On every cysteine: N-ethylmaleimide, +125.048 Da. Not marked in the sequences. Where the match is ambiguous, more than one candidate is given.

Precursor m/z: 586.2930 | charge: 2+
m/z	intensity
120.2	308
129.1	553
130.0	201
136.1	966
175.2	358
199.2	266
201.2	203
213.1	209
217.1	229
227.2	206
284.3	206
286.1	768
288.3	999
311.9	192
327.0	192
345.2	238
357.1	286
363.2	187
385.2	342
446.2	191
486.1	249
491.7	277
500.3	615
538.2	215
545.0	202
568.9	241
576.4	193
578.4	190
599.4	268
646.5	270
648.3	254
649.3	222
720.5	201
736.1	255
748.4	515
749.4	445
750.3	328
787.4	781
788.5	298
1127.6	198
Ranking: {"CGVTSVPDIR": "99%"}
Chemical formula: C49H82N14O17S
Explained intensity: 39%
Neutral mass: 1170.571 Da
Residues whose order the peaks leave open: C1-G2, P7-D8
What each peak is: 288.3 is y2; 787.4 is y7; 286.1 is b2; 500.3 is y4; 175.2 is y1; 385.2 is b3; 788.5 is y7 13C; 357.1 is a3; 599.4 is y5; 486.1 is b4; 201.2 is a1

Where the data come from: The study's record names Homo sapiens and Mus musculus. The sample: extract: in-gel tryptic digest. Digested with trypsin. Spectra from Orbitrap Fusion Lumos, fragmentation method HCD. Expect fragment mass errors of up to 0.5 m/z.